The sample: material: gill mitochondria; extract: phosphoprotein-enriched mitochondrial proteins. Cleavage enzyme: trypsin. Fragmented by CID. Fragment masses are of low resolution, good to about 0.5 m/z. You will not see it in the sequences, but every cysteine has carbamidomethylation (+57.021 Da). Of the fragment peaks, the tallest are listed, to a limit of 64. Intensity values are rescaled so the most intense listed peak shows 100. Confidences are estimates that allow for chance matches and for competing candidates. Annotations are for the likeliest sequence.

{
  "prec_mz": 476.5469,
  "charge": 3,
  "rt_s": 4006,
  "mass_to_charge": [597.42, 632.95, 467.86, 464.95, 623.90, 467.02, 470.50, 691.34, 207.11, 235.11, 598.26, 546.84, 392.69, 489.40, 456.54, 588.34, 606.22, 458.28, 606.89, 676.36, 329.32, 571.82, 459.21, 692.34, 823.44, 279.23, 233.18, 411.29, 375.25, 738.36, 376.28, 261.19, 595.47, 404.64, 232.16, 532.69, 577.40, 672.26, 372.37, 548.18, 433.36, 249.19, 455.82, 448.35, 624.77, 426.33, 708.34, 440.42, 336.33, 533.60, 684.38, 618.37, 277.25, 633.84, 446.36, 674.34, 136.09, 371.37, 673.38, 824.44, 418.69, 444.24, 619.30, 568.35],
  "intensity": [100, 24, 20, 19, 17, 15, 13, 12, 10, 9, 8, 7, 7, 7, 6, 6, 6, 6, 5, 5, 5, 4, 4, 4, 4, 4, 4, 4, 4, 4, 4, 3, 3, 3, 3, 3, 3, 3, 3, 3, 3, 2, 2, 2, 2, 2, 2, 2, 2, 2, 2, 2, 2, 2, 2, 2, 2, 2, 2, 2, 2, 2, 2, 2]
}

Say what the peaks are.
672.26 is y5, 372.37 is y6^2+ +A, 489.40 is y8^2+ +SF, 546.84 is y9^2+ +D, 597.42 is y10^2+ +T, 632.95 is y11^2+ +A, 235.11 is b2 +YA, 623.90 is y11-H2O^2+, 207.11 is a2, 470.50 is prec-H2O^3+

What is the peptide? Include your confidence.
YATDSFADLCHK, high

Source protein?
COP9 signalosome complex subunit 3 (CGI_10028221, K1QYH6), residues 95 to 106; the same sequence is also encoded elsewhere (other genes: 1).

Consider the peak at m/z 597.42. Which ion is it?
The ion y10^2+ accounts for m/z 597.42: the last 10 residues (TDSFADLCHK), charge 2+.

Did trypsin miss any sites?
Zero missed sites.

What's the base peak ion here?
Ion y10^2+ is the peak at m/z 597.42: the last 10 residues (TDSFADLCHK), charge 2+.